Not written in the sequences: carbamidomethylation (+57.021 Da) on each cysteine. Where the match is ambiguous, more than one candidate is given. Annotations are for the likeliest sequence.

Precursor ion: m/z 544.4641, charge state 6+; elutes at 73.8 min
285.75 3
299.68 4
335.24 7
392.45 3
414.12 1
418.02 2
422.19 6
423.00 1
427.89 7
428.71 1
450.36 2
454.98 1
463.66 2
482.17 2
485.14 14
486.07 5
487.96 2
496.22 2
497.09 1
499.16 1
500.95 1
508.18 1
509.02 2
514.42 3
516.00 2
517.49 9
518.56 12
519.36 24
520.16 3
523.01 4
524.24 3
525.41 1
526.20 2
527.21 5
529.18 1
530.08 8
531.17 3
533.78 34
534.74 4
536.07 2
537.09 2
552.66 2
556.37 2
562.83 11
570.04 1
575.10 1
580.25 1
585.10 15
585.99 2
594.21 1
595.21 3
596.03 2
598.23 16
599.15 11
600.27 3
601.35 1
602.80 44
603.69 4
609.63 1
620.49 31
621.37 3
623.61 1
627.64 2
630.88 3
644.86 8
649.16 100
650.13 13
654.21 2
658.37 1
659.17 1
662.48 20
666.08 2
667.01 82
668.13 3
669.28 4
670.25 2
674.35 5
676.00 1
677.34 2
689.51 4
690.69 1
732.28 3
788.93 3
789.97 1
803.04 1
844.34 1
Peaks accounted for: 598.23 (b6), 485.14 (b5), 562.83 (y16(3+)), 486.07 (b5 M+1), 669.28 (b7), 670.25 (b7 M+1)
Peptide call: KVADALANAAGHLDDLPGALSALSDLHAHKLR selected as M+1
Confidence in the match: more likely than not
Other possibilities: KVADALAN[+0.9840]AAGHLDDLPGALSALSDLHAHKLR (less likely)
Either deamidation, or the instrument picked a heavier isotope.
Observed mass: 3260.741 Da (M+1 peak)

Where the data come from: Cleavage enzyme: trypsin. Fragmentation technique: CID. Expect fragment mass errors of up to 0.5 m/z.